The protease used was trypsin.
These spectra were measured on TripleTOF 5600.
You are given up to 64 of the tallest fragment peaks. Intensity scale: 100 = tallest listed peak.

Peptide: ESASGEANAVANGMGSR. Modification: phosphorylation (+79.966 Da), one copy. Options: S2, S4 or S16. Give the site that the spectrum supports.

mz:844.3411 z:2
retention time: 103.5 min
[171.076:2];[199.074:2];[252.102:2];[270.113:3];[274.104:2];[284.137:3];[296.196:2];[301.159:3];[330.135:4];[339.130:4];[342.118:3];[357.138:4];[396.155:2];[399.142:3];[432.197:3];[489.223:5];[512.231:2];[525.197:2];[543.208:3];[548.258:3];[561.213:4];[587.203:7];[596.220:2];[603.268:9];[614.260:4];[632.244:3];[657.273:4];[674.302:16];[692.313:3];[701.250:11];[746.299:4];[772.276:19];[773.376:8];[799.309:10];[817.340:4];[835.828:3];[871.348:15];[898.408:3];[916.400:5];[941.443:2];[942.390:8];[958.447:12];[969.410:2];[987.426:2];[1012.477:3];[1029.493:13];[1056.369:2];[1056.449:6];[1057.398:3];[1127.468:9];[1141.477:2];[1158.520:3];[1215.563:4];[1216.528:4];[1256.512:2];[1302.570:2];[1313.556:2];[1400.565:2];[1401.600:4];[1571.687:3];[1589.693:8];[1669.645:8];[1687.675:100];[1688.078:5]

Ion evidence (y6 at 701.250, y7 at 772.276 and y8 at 871.348) fits S16, not S4. Supporting ion data: y6 at 701.250, y7 at 772.276 and y8 at 871.348. Fit: S16, not S2. It is on S16, making the peptide ESASGEANAVANGMGS(+79.97)R.

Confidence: 0.99
Marked peaks: 199.074 -> b2-18 | 270.113 -> b3-18 | 274.104 -> int. SGE | 301.159 -> y3-98 | 342.118 -> y2 | 357.138 -> b4-18 | 399.142 -> y3 | 432.197 -> y4-98 | 489.223 -> y5-98 | 543.208 -> b6-18 | 561.213 -> b6 | 587.203 -> y5 | 603.268 -> y6-98 | 632.244 -> b7 | 657.273 -> y13^2+ | 674.302 -> y7-98 | 701.250 -> y6 | 746.299 -> b8 | 772.276 -> y7 | 773.376 -> y8-98 | 799.309 -> b9-18 | 817.340 -> b9 | 835.828 -> precursor-17^2+ | 871.348 -> y8 | 898.408 -> b10-18 | 916.400 -> b10 | 942.390 -> y9 | 958.447 -> y10-98 | 969.410 -> b11-18 | 987.426 -> b11 | 1029.493 -> y11-98 | 1056.449 -> y10 | 1127.468 -> y11 | 1141.477 -> b13-17 | 1158.520 -> b13 | 1215.563 -> y13-98 | 1256.512 -> y12 | 1302.570 -> y14-98 | 1313.556 -> y13 | 1400.565 -> y14 | 1687.675 -> precursor